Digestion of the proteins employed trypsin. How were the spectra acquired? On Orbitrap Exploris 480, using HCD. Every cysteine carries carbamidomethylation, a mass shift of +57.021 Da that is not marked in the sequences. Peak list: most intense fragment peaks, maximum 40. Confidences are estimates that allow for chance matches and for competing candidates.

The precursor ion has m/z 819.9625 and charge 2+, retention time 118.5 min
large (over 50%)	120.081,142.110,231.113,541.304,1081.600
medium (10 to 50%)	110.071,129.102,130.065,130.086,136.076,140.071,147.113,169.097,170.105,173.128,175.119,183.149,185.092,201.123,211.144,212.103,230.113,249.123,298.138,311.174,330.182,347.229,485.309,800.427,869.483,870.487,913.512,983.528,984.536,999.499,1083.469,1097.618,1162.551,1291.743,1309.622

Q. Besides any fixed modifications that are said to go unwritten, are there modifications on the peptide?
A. No, none.

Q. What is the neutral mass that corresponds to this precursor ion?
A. 1637.910 Da, found by subtracting 1.00728 from the m/z and multiplying the difference by 2.

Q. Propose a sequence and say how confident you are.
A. FTVPIPALNNSPQLK
Assignment confidence: near certain, 99%

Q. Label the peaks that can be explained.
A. 120.081 Imm-F; 129.102 y1-H2O; 130.086 y1-NH3; 147.113 y1; 169.097 int PA; 173.128 int TV-CO; 183.149 int PI-CO; 185.092 int SP; 201.123 int TV; 211.144 int PI; 231.113 b2-H2O; 249.123 b2; 330.182 b3-H2O; 485.309 y4; 541.304 y10^2; 800.427 y7; 913.512 y8; 984.536 y9; 1081.600 y10; 1291.743 y12

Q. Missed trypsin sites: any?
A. None were missed.

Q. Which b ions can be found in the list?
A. b2.

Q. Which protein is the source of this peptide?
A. Sorting nexin-15 (Snx15, Q91WE1), residues 106 to 120.

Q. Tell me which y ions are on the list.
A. y1, y4, y7, y8, y9, y10 and y12.